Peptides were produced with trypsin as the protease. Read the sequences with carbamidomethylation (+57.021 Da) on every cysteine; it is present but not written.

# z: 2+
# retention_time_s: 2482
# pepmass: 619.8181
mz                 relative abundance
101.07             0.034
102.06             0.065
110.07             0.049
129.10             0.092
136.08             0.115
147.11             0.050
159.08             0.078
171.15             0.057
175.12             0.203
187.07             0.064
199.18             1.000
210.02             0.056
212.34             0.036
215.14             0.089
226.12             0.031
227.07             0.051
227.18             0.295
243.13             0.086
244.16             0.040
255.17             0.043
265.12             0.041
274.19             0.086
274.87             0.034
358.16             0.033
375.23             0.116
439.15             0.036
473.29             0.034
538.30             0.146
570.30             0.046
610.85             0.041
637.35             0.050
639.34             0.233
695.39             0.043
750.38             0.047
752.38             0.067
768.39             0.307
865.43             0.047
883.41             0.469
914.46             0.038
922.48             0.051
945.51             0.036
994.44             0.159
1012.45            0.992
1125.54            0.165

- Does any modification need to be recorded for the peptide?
  No, none.

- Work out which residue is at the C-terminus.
  R, that is, arginine.

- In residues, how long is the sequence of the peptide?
  It has 10 residues.

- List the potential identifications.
  LLEDETYTVR, 99%

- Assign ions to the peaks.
  y1 = 175.12, y2 = 274.19, y3 = 375.23, y4 = 538.30, y5 = 639.34, y6 = 768.39, y7 = 883.41, y8 = 1012.45, y9 = 1125.54, b2 = 227.18, y6-H2O = 750.38, y8-H2O = 994.44, a2 = 199.18, int LE-CO = 215.14, int LE = 243.13, int TY = 265.12, int LED = 358.16, immonium E = 102.06, immonium Y = 136.08

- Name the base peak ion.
  Ion a2 is the peak at m/z 199.18: the first 2 residues (LL), charge 1+, minus CO.

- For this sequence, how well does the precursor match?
  Theoretical m/z 619.8168; mass error +2.1 ppm.

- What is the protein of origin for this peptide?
  Receptor-type tyrosine-protein phosphatase S (Ptprs, B0V2N1, Mus musculus), residues 478 to 487 (shared; other genes: 4).

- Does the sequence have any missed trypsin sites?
  There are none.